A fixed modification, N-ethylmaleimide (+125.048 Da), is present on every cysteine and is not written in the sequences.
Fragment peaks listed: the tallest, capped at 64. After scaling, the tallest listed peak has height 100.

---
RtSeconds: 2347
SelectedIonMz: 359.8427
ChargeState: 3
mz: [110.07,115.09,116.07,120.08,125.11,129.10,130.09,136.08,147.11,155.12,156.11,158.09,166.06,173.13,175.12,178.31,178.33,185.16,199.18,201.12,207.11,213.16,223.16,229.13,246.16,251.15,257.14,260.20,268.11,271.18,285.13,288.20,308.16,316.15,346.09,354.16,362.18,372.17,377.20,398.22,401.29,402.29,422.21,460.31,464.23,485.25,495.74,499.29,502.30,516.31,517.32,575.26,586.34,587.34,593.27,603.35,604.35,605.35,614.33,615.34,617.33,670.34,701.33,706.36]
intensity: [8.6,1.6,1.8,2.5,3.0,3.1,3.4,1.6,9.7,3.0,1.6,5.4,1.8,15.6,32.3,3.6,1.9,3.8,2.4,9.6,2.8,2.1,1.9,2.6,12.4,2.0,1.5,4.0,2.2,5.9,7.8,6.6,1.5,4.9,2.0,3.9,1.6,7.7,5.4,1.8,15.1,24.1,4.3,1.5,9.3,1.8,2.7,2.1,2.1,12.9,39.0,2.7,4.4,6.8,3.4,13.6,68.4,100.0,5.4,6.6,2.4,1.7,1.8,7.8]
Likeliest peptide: SFHLESMAR
Probability: 99%
Mods: none
Elemental formula: C46H72N14O14S
Share of listed intensity explained: 22%
Bond coverage: 8 of 8
Cleavage: one end was not made by the enzyme
Residues whose order the peaks leave open: none
What each peak is:
H immonium: 110.07
F immonium: 120.08
y1-NH3: 158.09
y1: 175.12
a2: 207.11
y2-NH3: 229.13
y2: 246.16
b3-H2O: 354.16
b3: 372.17
y3: 377.20
int FHL: 398.22
y7++: 422.21
y4: 464.23
b4: 485.25
y8++: 495.74
y5-H2O: 575.26
y5: 593.27
b6: 701.33
y6: 706.36

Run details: The study covers Yarrowia lipolytica and Rhodotorula toruloides. Recorded for this sample: strain: IFO0880; material: cells; method: label-free data-dependent acquisition, Orbitrap Fusion Lumos. enzyme=trypsin. The spectra were recorded with HCD fragmentation.